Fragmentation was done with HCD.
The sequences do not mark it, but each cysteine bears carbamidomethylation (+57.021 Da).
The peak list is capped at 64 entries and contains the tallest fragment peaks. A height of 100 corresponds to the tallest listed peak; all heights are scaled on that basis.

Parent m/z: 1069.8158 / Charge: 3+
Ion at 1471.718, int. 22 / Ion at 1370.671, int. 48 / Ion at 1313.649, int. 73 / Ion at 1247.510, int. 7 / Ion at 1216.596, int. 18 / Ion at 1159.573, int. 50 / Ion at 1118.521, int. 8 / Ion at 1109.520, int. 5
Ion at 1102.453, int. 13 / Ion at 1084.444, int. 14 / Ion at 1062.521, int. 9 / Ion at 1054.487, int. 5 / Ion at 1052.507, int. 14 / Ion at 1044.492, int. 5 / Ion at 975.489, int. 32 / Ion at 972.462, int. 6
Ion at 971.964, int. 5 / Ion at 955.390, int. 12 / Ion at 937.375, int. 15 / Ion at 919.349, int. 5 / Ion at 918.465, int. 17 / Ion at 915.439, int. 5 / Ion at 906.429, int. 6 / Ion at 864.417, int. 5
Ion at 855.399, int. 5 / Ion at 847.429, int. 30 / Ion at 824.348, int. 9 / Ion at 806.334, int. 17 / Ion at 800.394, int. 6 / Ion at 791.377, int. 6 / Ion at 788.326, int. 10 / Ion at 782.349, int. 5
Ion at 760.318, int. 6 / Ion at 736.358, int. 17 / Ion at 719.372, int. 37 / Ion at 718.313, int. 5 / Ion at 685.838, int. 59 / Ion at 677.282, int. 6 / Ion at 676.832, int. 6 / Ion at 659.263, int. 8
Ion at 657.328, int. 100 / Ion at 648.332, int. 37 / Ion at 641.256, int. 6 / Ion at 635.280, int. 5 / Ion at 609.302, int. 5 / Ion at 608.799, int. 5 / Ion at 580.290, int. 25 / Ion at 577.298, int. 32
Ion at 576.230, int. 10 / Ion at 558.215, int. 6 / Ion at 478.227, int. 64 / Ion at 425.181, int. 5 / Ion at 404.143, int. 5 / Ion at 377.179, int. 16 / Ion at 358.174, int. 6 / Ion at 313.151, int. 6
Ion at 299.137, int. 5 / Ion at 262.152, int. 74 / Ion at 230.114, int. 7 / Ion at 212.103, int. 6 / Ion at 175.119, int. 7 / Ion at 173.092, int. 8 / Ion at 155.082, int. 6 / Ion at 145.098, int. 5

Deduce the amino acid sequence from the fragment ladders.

Since the precursor at m/z 1069.8158 has charge 3+, its neutral mass is 3206.426 Da.

In the y series, reading runs from the C-terminus and begins at water plus a proton (19.018):
y1 175.119: +156.101 = R
y2 262.152: +87.033 = S
y3 377.179: +115.027 = D
y4 478.227: +101.048 = T
y5 577.298: +99.071 = V
y6 648.332: +71.034 = A
y7 719.372: +71.040 = A
y8 847.429: +128.057 = Q
y9 918.465: +71.036 = A
y10 975.489: +57.024 = G
y11 1062.521: +87.032 = S
y12 1159.573: +97.052 = P
y13 1216.596: +57.023 = G
y14 1313.649: +97.053 = P
y15 1370.671: +57.022 = G
y16 1471.718: +101.047 = T
From the final y ion to the full peptide (MH+): 1735.71 = a gap of unknown composition

b ladder (N-terminus first), start = proton (1.007):
b2 173.092: +172.085 = maybe A + T; order not shown
b3 230.114: +57.022 = G
b ion 576.230: +346.116 = maybe C(+57.02) + W; order not shown
b ion 677.282: +101.052 = T
b ion 824.348: +147.066 = F
b ion 955.390: +131.042 = M
b ion 1102.453: +147.063 = F

From b 1102.453, y 1471.718 and the neutral mass: 634.27 = a gap of unknown composition

Reading, N- to C-terminus: <gap 172.085>G<gap 346.116>TFMF<gap 634.27>TGPGPSGAQAAVTDSR (unresolved stretches are given as masses).

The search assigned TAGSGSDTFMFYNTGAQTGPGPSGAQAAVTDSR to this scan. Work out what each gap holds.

172.085 = TA (calculated 172.085)
346.116 = SGSD (calculated 346.112)
634.27 = YNTGAQ (calculated 634.271)
Calculated mass 3206.421 Da; observed 3206.426 Da.

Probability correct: 99%
Peaks accounted for:
mz,ion
145.098,a2+
155.082,b2-H2O+
173.092,b2+
175.119,y1+
212.103,b3-H2O+
230.114,b3+
262.152,y2+
299.137,b4-H2O+
313.151,int(TGPG)
358.174,int(TGAQ)
377.179,y3+
425.181,int(FYN)
478.227,y4+
558.215,b7-H2O+
576.230,b7+
577.298,y5+
580.290,y12++
608.799,y13++
609.302,y13++ M+1
648.332,y6+
657.328,y14++
659.263,b8-H2O+
676.832,y15-H2O++
677.282,b8+
685.838,y15++
719.372,y7+
736.358,y16++
800.394,y17++
806.334,b9-H2O+
824.348,b9+
847.429,y8+
864.417,y19++
906.429,y20-NH3++
918.465,y9+
937.375,b10-H2O+
955.390,b10+
971.964,y21++
972.462,y21++ M+1
975.489,y10+
1062.521,y11+
1084.444,b11-H2O+
1102.453,b11+
1118.521,y23-NH3++
1159.573,y12+
1216.596,y13+
1247.510,b12-H2O+
1313.649,y14+
1370.671,y15+
1471.718,y16+